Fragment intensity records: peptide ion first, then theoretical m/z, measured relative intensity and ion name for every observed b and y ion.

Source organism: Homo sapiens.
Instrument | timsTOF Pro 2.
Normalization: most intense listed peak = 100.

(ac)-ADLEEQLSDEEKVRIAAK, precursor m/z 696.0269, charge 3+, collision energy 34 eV
229.08  12 b(2)
342.17  47 b(3)
402.27  19 y(4)
457.79  13 y(8)²⁺
471.21  57 b(4)
522.31  26 y(9)²⁺
558.37  14 y(5)
579.83  34 y(10)²⁺
600.25  17 b(5)
623.34  54 y(11)²⁺
657.44  17 y(6)
679.89  38 y(12)²⁺
715.32  18 b(12)²⁺
728.31  10 b(6)
743.91  53 y(13)²⁺
785.54  11 y(7)
808.44  100 y(14)²⁺
841.39  10 b(7)
872.96  57 y(15)²⁺
899.45  19 b(15)²⁺
914.58  6 y(8)
929.50  30 y(16)²⁺
934.97  18 b(16)²⁺
970.48  14 b(17)²⁺
987.01  57 y(17)²⁺
1043.62  10 y(9)
1158.65  9 y(10)
1245.68  14 y(11)
1358.76  9 y(12)

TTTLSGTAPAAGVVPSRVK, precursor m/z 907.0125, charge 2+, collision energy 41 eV
586.37  100 y(5)
662.34  39 b(7)
685.44  86 y(6)
733.37  44 b(8)
841.53  8 y(8)
901.46  31 b(10)
1080.65  65 y(11)
1151.69  63 y(12)
1396.79  48 y(15)

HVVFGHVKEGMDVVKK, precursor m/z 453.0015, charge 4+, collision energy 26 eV
237.13  33 b(2)
275.21  44 y(2)
339.18  71 b(6)²⁺
374.28  30 y(3)
473.34  46 y(4)
483.27  23 b(4)
540.29  100 b(5)
566.82  40 y(10)²⁺
588.37  42 y(5)
668.83  57 b(12)²⁺
677.35  36 b(6)
737.40  52 y(13)²⁺
776.42  28 b(7)
776.43  19 y(7)
786.93  66 y(14)²⁺
905.48  25 y(8)

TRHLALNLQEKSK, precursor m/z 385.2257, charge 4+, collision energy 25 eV
258.16  62 b(2)
290.17  99 b(5)²⁺
362.24  71 y(3)
395.21  97 b(3)
403.74  58 b(7)²⁺
460.28  65 b(8)²⁺
491.28  54 y(4)
508.30  63 b(4)
515.80  81 y(9)²⁺
579.34  55 b(5)
619.34  42 y(5)
692.42  72 b(6)
732.43  100 y(6)
806.46  33 b(7)
846.47  71 y(7)
919.55  36 b(8)
959.55  39 y(8)

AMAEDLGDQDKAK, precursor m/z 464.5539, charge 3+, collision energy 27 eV
218.15  62 y(2)
461.27  48 y(4)
495.25  76 y(9)²⁺
559.77  100 y(10)²⁺
589.33  34 y(5)
595.29  70 y(11)²⁺
660.81  42 y(12)²⁺
704.36  72 y(6)
761.38  44 y(7)
874.46  67 y(8)
989.49  58 y(9)

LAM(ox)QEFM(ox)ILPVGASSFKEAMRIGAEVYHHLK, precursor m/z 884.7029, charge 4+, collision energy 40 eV
332.16  39 b(3)
349.19  22 y(5)²⁺
460.22  40 b(4)
589.27  37 b(5)
736.33  28 b(6)
891.48  100 y(15)²⁺

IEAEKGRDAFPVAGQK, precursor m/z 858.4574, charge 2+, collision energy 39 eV
314.17  100 b(3)
502.30  94 y(5)
599.35  79 y(6)
899.46  100 b(8)
1145.61  86 y(11)
1313.68  82 b(12)

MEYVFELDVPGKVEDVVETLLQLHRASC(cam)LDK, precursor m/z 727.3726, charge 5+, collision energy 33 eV
262.14  63 y(2)
424.15  40 b(3)
425.22  81 y(7)²⁺
523.22  63 b(4)
550.29  77 y(9)²⁺
614.32  91 y(10)²⁺
622.29  55 y(5)
670.29  27 b(5)
670.86  52 y(11)²⁺
693.32  31 y(6)
727.40  100 y(12)²⁺
754.38  40 b(13)²⁺
777.92  72 y(13)²⁺
799.33  8 b(6)
842.45  81 y(14)²⁺
876.41  34 b(15)²⁺
891.98  84 y(15)²⁺
912.42  48 b(7)
925.95  88 b(16)²⁺
1027.44  33 b(8)
1063.55  60 y(18)²⁺
1099.57  56 y(9)
1113.08  39 y(19)²⁺
1126.51  31 b(9)
1205.64  22 y(21)²⁺
1254.17  17 y(22)²⁺

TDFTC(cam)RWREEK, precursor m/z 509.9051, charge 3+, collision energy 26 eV
276.16  59 y(2)
465.20  59 b(4)
532.26  68 y(7)²⁺
561.30  28 y(4)
562.26  81 b(8)²⁺
582.78  88 y(8)²⁺
626.78  90 b(9)²⁺
656.32  100 y(9)²⁺
691.30  75 b(10)²⁺
713.83  61 y(10)²⁺
747.38  45 y(5)
781.33  42 b(6)

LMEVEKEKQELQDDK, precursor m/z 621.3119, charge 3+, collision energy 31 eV
245.13  37 b(2)
262.14  61 y(2)
374.17  33 b(3)
374.18  47 y(6)²⁺
377.17  23 y(3)
473.24  32 b(4)
494.26  48 b(8)²⁺
505.23  28 y(4)
558.29  34 b(9)²⁺
566.78  41 y(9)²⁺
618.31  16 y(5)
622.81  5 b(10)²⁺
630.83  22 y(10)²⁺
679.36  42 b(11)²⁺
695.35  47 y(11)²⁺
730.38  40 b(6)
744.88  26 y(12)²⁺
747.35  23 y(6)
800.90  94 b(13)²⁺
809.40  100 y(13)²⁺
858.41  24 b(14)²⁺
859.42  46 b(7)
874.92  44 y(14)²⁺
875.41  37 y(7)
987.52  23 b(8)
1003.51  27 y(8)
1132.55  20 y(9)
1260.64  12 y(10)

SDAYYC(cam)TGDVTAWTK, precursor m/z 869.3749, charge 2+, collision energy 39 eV
248.16  27 y(2)
274.10  71 b(3)
434.24  52 y(3)
437.17  100 b(4)
505.28  35 y(4)
600.23  41 b(5)
606.32  29 y(5)
705.39  37 y(6)
760.26  72 b(6)
820.42  29 y(7)
861.31  23 b(7)
877.44  31 y(8)
918.33  16 b(8)
978.49  29 y(9)
1033.36  24 b(9)
1132.43  5 b(10)
1138.52  26 y(10)
1233.47  13 b(11)
1301.58  31 y(11)
1464.65  21 y(12)
1490.59  3 b(13)
1591.64  16 b(14)

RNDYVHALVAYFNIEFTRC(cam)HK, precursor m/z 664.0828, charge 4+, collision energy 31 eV
386.18  11 b(3)
393.19  39 b(6)²⁺
428.71  39 b(7)²⁺
485.25  50 b(8)²⁺
534.78  100 b(9)²⁺
549.24  32 b(4)
570.30  20 b(10)²⁺
648.31  22 b(5)
676.33  35 y(10)²⁺
725.37  46 b(12)²⁺
757.86  38 y(11)²⁺
782.39  43 b(13)²⁺
785.37  30 b(6)
793.38  30 y(12)²⁺
838.93  45 b(14)²⁺
842.92  33 y(13)²⁺
848.42  32 y(6)
899.46  33 y(14)²⁺
903.45  29 b(15)²⁺
934.98  17 y(15)²⁺
969.49  29 b(8)
977.46  4 y(7)
1204.59  26 y(9)